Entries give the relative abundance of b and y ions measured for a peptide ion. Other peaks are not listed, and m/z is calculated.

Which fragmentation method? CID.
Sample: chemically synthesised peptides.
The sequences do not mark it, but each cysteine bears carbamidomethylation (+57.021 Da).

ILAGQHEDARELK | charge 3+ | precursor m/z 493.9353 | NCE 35
147.113 | 0.003 y1
195.123 | 0.001 y3²⁺
227.175 | 0.063 b2
260.197 | 0.023 y2
273.174 | 0.001 y4²⁺
298.213 | 0.006 b3
308.692 | 0.110 y5²⁺
310.679 | 0.001 b6²⁺
355.234 | 0.002 b4
366.206 | 0.004 y6²⁺
430.727 | 0.005 y7²⁺
432.714 | 0.007 b8²⁺
468.233 | 0.002 b9²⁺
483.293 | 0.005 b5
499.257 | 0.003 y8²⁺
545.341 | 0.013 y4
546.283 | 0.003 b10²⁺
563.286 | 0.007 y9²⁺
591.797 | 0.072 y10²⁺
610.805 | 0.074 b11²⁺
616.378 | 0.027 y5
620.352 | 0.005 b6
627.315 | 1.000 y11²⁺
667.347 | 0.010 b12²⁺
683.857 | 0.148 y12²⁺
731.405 | 0.001 y6
749.394 | 0.002 b7
860.447 | 0.002 y7
864.421 | 0.033 b8
935.458 | 0.001 b9
997.506 | 0.001 y8
1125.565 | 0.001 y9

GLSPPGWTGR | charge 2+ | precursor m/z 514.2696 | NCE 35
171.113 | 0.017 b2
175.119 | 0.006 y1
232.140 | 0.009 y2
258.145 | 0.054 b3
333.188 | 0.020 y3
337.174 | 0.059 y6²⁺
355.198 | 0.031 b4
385.701 | 1.000 y7²⁺
429.217 | 0.361 y8²⁺
452.250 | 0.017 b5
509.272 | 0.001 b6
519.267 | 0.008 y4
576.289 | 0.033 y5
673.342 | 0.167 y6
695.351 | 0.016 b7
770.394 | 0.193 y7
796.399 | 0.008 b8
853.420 | 0.002 b9
857.426 | 0.037 y8

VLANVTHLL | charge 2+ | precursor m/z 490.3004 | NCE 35
213.160 | 0.345 b2
242.150 | 0.001 y4²⁺
245.186 | 0.038 y2
284.197 | 0.072 b3
291.684 | 0.001 y5²⁺
348.706 | 0.001 y6²⁺
368.211 | 0.024 b7²⁺
382.245 | 0.110 y3
384.224 | 0.045 y7²⁺
398.240 | 0.073 b4
424.753 | 0.108 b8²⁺
440.766 | 0.055 y8²⁺
483.293 | 0.328 y4
497.308 | 0.046 b5
582.361 | 0.100 y5
598.356 | 0.027 b6
696.404 | 0.222 y6
735.415 | 0.072 b7
767.441 | 1.000 y7
848.499 | 0.062 b8
880.525 | 0.048 y8

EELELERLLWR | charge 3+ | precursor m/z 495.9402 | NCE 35
175.119 | 0.058 y1
181.103 | 0.003 y2²⁺
237.645 | 0.034 y3²⁺
259.092 | 0.019 b2
294.187 | 0.022 y4²⁺
361.198 | 0.668 y2
372.177 | 0.491 b3
372.237 | 0.491 y5²⁺
436.759 | 1.000 y6²⁺
450.227 | 0.003 b7²⁺
474.282 | 0.312 y3
493.301 | 0.001 y7²⁺
506.769 | 0.001 b8²⁺
557.822 | 0.753 y8²⁺
563.311 | 0.005 b9²⁺
587.366 | 0.170 y4
614.303 | 0.530 b5
614.364 | 0.530 y9²⁺
656.351 | 0.002 b10²⁺
678.885 | 0.010 y10²⁺
743.346 | 0.009 b6
743.468 | 0.009 y5
872.510 | 0.001 y6
899.447 | 0.001 b7
985.594 | 0.001 y7
1012.531 | 0.001 b8
1125.615 | 0.001 b9

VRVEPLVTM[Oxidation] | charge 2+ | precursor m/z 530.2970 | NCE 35
166.053 | 0.101 y1
256.177 | 0.009 b2
267.101 | 0.690 y2
291.174 | 0.001 b5²⁺
347.716 | 0.001 b6²⁺
355.245 | 0.008 b3
366.169 | 0.109 y3
397.250 | 0.009 b7²⁺
447.774 | 0.043 b8²⁺
479.253 | 0.009 y4
484.288 | 0.243 b4
576.306 | 0.222 y5
581.341 | 0.008 b5
694.425 | 0.165 b6
705.349 | 0.007 y6
793.493 | 1.000 b7
804.417 | 0.013 y7
894.541 | 0.246 b8
960.518 | 0.001 y8

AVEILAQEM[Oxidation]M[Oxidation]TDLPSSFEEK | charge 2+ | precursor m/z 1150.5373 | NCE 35
405.198 | 0.025 y3
413.239 | 0.010 b4
526.324 | 0.040 b5
552.266 | 0.034 y4
576.775 | 0.006 y10²⁺
597.361 | 0.031 b6
639.298 | 0.045 y5
650.292 | 0.004 y11²⁺
725.419 | 0.022 b7
726.330 | 0.039 y6
788.331 | 0.003 y13²⁺
823.383 | 1.000 y7
854.462 | 0.028 b8
936.467 | 0.145 y8
944.421 | 0.018 y16²⁺
1000.963 | 0.011 y17²⁺
1001.497 | 0.083 b9
1051.494 | 0.060 y9
1065.484 | 0.025 y18²⁺
1115.019 | 0.028 y19²⁺
1249.580 | 0.049 b11
1299.577 | 0.050 y11
1364.607 | 0.130 b12
1446.613 | 0.080 y12
1477.691 | 0.458 b13
1574.744 | 0.009 b14
1575.655 | 0.082 y13
1661.776 | 0.032 b15
1703.714 | 0.048 y14
1748.808 | 0.013 b16
1774.751 | 0.077 y15
1887.835 | 0.012 y16
1895.877 | 0.035 b17

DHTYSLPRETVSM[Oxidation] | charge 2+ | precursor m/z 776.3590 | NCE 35
253.085 | 0.306 y2
253.093 | 0.306 b2
352.154 | 0.023 y3
354.141 | 0.100 b3
359.164 | 0.002 b6²⁺
418.203 | 0.001 y7²⁺
453.201 | 0.019 y4
485.741 | 0.003 b8²⁺
517.204 | 0.088 b4
518.261 | 0.024 y9²⁺
550.262 | 0.014 b9²⁺
582.244 | 0.027 y5
600.786 | 0.030 b10²⁺
604.236 | 0.119 b5
650.316 | 0.146 y11²⁺
650.320 | 0.146 b11²⁺
693.836 | 0.196 b12²⁺
717.320 | 0.252 b6
718.846 | 0.264 y12²⁺
738.345 | 0.063 y6
814.373 | 0.016 b7
835.398 | 1.000 y7
948.482 | 0.236 y8
970.474 | 0.025 b8
1035.514 | 0.536 y9
1099.517 | 0.046 b9
1198.577 | 0.410 y10
1200.564 | 0.066 b10
1299.625 | 0.597 y11
1299.633 | 0.597 b11
1386.665 | 0.037 b12

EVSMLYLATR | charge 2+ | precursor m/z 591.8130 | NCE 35
175.119 | 0.031 y1
229.118 | 0.066 b2
276.167 | 0.302 y2
312.179 | 0.012 y5²⁺
316.150 | 0.018 b3
347.204 | 0.553 y3
368.721 | 0.007 y6²⁺
434.241 | 0.025 y7²⁺
447.191 | 0.064 b4
460.288 | 0.658 y4
477.758 | 0.096 y8²⁺
527.292 | 0.014 y9²⁺
560.275 | 0.202 b5
623.351 | 1.000 y5
723.338 | 0.109 b6
736.435 | 0.403 y6
836.422 | 0.068 b7
867.476 | 0.065 y7
907.459 | 0.112 b8
954.508 | 0.338 y8
1008.507 | 0.028 b9
1053.576 | 0.001 y9

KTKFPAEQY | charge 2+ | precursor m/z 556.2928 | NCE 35
182.081 | 0.114 y1
230.150 | 0.092 b2
253.160 | 0.002 b4²⁺
301.687 | 0.005 b5²⁺
310.140 | 0.179 y2
337.205 | 0.016 b6²⁺
358.245 | 0.172 b3
401.727 | 0.112 b7²⁺
439.182 | 0.081 y3
441.721 | 0.063 y7²⁺
465.756 | 1.000 b8²⁺
492.245 | 0.041 y8²⁺
505.313 | 0.421 b4
510.219 | 0.032 y4
602.366 | 0.040 b5
607.272 | 0.875 y5
673.403 | 0.103 b6
754.341 | 0.339 y6
802.446 | 0.590 b7
882.436 | 0.177 y7
930.504 | 0.173 b8
983.483 | 0.598 y8

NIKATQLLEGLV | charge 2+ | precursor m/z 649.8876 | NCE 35
228.134 | 0.016 b2
231.170 | 0.016 y2
288.192 | 0.034 y3
356.229 | 0.027 b3
385.232 | 0.013 b7²⁺
417.234 | 0.087 y4
427.266 | 0.022 b4
441.774 | 0.037 b8²⁺
506.295 | 0.054 b9²⁺
528.314 | 0.051 b5
530.318 | 0.061 y5
534.806 | 0.589 b10²⁺
536.324 | 0.013 y10²⁺
591.348 | 1.000 b11²⁺
592.866 | 0.026 y11²⁺
643.403 | 0.006 y6
656.373 | 0.052 b6
769.457 | 0.103 b7
771.461 | 0.040 y7
872.509 | 0.016 y8
882.541 | 0.210 b8
943.546 | 0.021 y9
1011.583 | 0.174 b9
1068.605 | 0.238 b10
1071.641 | 0.051 y10
1181.689 | 0.013 b11
1184.725 | 0.001 y11

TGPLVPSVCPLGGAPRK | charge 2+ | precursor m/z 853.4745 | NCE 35
256.129 | 0.009 b3
303.214 | 0.001 y2
369.213 | 0.066 b4
398.245 | 0.002 y8²⁺
400.267 | 0.013 y3
468.282 | 0.210 b5
471.304 | 0.005 y4
478.261 | 0.001 y9²⁺
528.325 | 0.005 y5
565.334 | 0.006 b6
571.311 | 0.001 y11²⁺
585.347 | 0.017 y6
619.837 | 0.122 y12²⁺
652.366 | 0.003 b7
669.372 | 0.028 y13²⁺
698.431 | 0.002 y7
751.435 | 0.017 b8
774.440 | 0.083 y15²⁺
780.422 | 0.004 b16²⁺
795.484 | 0.041 y8
802.951 | 0.004 y16²⁺
911.466 | 0.009 b9
955.514 | 0.053 y9
1008.518 | 0.001 b10
1054.583 | 0.010 y10
1121.602 | 0.007 b11
1141.615 | 0.014 y11
1178.624 | 0.001 b12
1235.645 | 0.005 b13
1238.667 | 1.000 y12
1306.682 | 0.012 b14
1337.736 | 0.022 y13
1403.735 | 0.001 b15
1450.820 | 0.002 y14
1559.836 | 0.001 b16

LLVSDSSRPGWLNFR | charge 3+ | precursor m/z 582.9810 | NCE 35
175.119 | 0.001 y1
227.175 | 0.109 b2
275.161 | 0.002 y4²⁺
322.187 | 0.001 y2
326.244 | 0.039 b3
368.200 | 0.002 y5²⁺
413.276 | 0.009 b4
429.738 | 0.021 b8²⁺
436.230 | 0.004 y3
445.238 | 0.021 y7²⁺
478.264 | 0.003 b9²⁺
506.775 | 0.005 b10²⁺
523.288 | 0.010 y8²⁺
528.303 | 0.011 b5
549.314 | 0.006 y4
566.804 | 0.025 y9²⁺
599.814 | 0.003 b11²⁺
610.320 | 0.068 y10²⁺
615.335 | 0.006 b6
656.356 | 0.006 b12²⁺
667.834 | 0.086 y11²⁺
702.367 | 0.015 b7
711.350 | 0.430 y12²⁺
713.378 | 0.004 b13²⁺
735.394 | 0.002 y5
760.884 | 1.000 y13²⁺
786.912 | 0.002 b14²⁺
792.415 | 0.001 y6
817.426 | 0.034 y14²⁺
858.468 | 0.006 b8
889.468 | 0.016 y7
955.521 | 0.001 b9
1045.569 | 0.001 y8

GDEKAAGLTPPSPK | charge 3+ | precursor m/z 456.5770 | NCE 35
147.113 | 0.004 y1
166.102 | 0.001 y3²⁺
173.056 | 0.015 b2
244.166 | 0.007 y2
251.119 | 0.002 b5²⁺
263.155 | 0.213 y5²⁺
286.637 | 0.009 b6²⁺
302.098 | 0.014 b3
313.679 | 0.219 y6²⁺
315.148 | 0.015 b7²⁺
331.198 | 0.009 y3
370.221 | 0.015 y7²⁺
371.690 | 0.161 b8²⁺
398.732 | 0.007 y8²⁺
422.214 | 1.000 b9²⁺
428.250 | 0.085 y4
430.193 | 0.028 b4
470.740 | 0.016 b10²⁺
501.230 | 0.004 b5
519.267 | 0.007 b11²⁺
525.303 | 0.751 y5
533.816 | 0.032 y11²⁺
562.783 | 0.013 b12²⁺
572.267 | 0.017 b6
598.338 | 0.069 y12²⁺
611.309 | 0.011 b13²⁺
626.351 | 0.140 y6
629.289 | 0.031 b7
655.851 | 0.003 y13²⁺
739.435 | 0.002 y7
742.373 | 0.141 b8
796.456 | 0.001 y8
843.421 | 0.095 b9
1124.558 | 0.001 b12

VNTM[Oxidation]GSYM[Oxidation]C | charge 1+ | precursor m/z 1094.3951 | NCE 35
315.166 | 0.004 b3
326.084 | 0.052 y2
462.202 | 0.027 b4
489.147 | 0.199 y3
519.223 | 0.019 b5
576.179 | 0.069 y4
606.255 | 0.073 b6
633.201 | 0.276 y5
769.319 | 0.230 b7
780.236 | 0.343 y6
881.284 | 1.000 y7
916.354 | 0.397 b8
995.327 | 0.165 y8